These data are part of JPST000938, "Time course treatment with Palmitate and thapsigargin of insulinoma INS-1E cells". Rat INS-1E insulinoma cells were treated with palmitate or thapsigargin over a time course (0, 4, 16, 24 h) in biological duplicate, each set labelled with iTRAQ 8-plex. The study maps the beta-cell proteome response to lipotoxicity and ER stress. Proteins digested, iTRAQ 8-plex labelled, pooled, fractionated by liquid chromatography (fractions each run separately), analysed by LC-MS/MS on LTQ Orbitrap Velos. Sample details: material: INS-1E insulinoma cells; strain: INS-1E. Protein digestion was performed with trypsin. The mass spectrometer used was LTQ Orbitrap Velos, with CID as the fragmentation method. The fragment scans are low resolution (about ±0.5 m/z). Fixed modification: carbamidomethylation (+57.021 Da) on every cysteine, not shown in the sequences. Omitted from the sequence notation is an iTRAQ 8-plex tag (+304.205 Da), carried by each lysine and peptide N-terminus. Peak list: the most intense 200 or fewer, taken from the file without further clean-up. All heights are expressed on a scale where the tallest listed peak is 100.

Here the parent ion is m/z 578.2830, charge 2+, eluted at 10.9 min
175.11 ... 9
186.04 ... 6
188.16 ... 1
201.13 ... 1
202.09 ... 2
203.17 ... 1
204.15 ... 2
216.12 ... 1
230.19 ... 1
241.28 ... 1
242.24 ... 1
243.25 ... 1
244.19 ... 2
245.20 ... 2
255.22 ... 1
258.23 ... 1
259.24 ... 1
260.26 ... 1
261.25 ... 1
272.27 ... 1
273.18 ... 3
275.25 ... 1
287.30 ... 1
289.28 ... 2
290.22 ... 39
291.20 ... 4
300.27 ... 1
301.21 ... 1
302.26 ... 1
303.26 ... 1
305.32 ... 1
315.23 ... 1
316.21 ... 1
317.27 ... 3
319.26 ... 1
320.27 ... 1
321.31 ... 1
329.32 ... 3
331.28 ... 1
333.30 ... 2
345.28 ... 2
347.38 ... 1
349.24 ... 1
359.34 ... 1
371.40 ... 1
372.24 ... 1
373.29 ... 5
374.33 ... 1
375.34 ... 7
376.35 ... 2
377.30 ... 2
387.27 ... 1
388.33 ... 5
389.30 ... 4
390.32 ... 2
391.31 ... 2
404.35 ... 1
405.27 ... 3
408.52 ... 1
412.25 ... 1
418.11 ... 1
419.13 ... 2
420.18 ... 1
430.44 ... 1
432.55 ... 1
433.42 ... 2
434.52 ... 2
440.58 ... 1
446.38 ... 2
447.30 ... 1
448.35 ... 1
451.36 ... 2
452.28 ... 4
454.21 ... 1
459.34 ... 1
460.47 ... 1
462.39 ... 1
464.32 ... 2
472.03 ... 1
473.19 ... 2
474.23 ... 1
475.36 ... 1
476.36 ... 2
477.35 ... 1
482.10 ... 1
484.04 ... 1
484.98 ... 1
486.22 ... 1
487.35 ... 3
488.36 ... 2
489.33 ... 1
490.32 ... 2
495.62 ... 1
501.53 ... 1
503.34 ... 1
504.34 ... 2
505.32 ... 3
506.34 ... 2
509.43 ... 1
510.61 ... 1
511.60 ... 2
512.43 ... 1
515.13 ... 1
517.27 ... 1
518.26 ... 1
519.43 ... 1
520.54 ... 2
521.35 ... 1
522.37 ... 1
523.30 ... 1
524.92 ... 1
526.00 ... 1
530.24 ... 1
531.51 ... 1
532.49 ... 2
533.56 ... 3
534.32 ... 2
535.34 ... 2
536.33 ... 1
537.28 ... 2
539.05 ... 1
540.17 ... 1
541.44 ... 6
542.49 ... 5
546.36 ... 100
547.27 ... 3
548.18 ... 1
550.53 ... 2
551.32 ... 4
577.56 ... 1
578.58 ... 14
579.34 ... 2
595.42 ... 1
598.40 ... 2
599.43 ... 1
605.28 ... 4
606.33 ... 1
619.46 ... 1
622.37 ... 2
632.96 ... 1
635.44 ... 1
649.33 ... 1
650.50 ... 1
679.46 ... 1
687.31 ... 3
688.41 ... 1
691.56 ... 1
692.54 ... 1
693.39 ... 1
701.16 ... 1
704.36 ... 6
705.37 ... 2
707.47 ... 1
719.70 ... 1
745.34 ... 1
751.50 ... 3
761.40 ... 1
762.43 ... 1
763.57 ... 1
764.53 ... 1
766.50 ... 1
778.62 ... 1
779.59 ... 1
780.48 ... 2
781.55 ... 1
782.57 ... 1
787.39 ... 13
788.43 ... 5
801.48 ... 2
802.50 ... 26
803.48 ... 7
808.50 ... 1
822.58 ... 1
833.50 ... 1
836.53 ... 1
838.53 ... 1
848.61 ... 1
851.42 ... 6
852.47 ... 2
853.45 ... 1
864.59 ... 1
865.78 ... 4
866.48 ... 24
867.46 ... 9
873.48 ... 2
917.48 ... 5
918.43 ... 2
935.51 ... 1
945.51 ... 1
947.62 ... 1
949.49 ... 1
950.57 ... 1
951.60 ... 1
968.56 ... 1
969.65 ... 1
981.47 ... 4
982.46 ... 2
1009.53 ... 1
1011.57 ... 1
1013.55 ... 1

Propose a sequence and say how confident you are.
1. M[Oxidation]VAEDDR (0.99)

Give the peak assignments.
y1 175.11; y2-NH3 273.18; y2 290.22; y3 405.27; b1 452.28; b2 551.32; y5 605.28; y5+i 606.33; y6-NH3 687.31; y6-NH3+i 688.41; y6 704.36; y6+i 705.37; b4 751.50; b5 866.48; b5+i 867.46; b6 981.47; b6+i 982.46

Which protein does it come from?
Protein MON2 homolog (Mon2, D3ZCG3, Rattus norvegicus), residues 180 to 186; number of other genes with the same peptide: 1.

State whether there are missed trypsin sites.
None.

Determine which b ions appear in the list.
b1, b2, b4, b5 and b6.